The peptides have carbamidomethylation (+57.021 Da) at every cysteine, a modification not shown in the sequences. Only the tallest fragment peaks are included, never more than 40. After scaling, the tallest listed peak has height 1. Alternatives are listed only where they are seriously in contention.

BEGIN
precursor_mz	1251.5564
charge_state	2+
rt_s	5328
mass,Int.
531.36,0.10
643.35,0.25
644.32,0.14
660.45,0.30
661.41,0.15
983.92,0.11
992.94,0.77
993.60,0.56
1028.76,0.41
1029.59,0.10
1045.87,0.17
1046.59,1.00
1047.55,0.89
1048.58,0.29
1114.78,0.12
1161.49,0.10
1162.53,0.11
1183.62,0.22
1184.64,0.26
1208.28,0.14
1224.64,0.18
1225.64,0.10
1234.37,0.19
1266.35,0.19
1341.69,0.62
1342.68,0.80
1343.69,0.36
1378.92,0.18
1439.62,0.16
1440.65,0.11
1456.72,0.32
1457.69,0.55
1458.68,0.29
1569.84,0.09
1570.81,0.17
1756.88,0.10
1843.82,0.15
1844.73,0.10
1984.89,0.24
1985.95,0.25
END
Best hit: unidentified
Observed mass: 2501.098 Da

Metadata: The sample was sourced from Homo sapiens. Cleavage enzyme: trypsin. These are CID spectra. The fragment scans are low resolution (about ±0.5 m/z).